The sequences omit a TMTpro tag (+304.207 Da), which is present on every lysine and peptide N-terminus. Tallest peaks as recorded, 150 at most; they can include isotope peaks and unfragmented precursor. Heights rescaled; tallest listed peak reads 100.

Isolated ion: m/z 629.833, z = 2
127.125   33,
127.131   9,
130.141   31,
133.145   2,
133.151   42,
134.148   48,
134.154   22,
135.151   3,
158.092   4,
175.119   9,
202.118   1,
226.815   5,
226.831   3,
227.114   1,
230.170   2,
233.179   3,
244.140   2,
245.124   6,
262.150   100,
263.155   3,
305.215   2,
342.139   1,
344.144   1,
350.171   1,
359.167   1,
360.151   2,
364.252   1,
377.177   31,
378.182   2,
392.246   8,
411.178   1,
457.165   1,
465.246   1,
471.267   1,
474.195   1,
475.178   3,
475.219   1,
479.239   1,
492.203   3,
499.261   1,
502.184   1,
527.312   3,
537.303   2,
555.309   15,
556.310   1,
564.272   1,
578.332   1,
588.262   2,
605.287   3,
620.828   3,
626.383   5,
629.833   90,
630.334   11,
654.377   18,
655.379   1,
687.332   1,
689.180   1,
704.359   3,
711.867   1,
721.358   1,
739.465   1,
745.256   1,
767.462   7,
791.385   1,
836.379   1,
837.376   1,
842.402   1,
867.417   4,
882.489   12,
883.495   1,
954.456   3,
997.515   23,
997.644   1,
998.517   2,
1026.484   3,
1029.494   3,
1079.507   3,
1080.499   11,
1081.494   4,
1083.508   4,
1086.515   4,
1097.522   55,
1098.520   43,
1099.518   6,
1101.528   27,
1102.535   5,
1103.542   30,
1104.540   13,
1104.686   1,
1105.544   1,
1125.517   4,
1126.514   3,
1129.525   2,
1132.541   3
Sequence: SYVLDDSR, almost certain, 99%
PTMs: only the fixed ones | Intensity explained: 69% | Cleavages seen: 7 of 7 | Stretches of unproven order: none
Fragment annotation: 262.15 = y2; 629.83 = precursor++; 134.15 = tag reporter; 133.15 = tag reporter; 127.13 = tag reporter; 130.14 = tag reporter; 377.18 = y3; 997.52 = b6; 134.15 = tag reporter; 654.38 = b3; 555.31 = b2; 882.49 = b5; 630.33 = precursor++ M+1; 127.13 = tag reporter; 175.12 = y1; 392.25 = b1; 767.46 = b4; 245.12 = y2-NH3; 626.38 = a3; 158.09 = y1-NH3; 867.42 = y7; 620.83 = precursor-H2O++; 135.15 = tag reporter; 605.29 = y5; 475.18 = y4-NH3; 704.36 = y6; 263.16 = y2 M+1; 527.31 = a2; 492.20 = y4; 360.15 = y3-NH3; 305.22 = whole tag; 133.15 = tag reporter; 244.14 = y2-H2O; 998.52 = b6 M+1; 588.26 = y5-NH3; 378.18 = y3 M+1; 537.30 = b2-H2O; 883.50 = b5 M+1; 359.17 = y3-H2O; 344.14 = internal LDD; 364.25 = a1; 687.33 = y6-NH3; 655.38 = b3 M+1; 739.47 = a4; 474.20 = y4-H2O; 556.31 = b2 M+1

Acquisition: The protease here was trypsin. Source instrument: Orbitrap Fusion Lumos.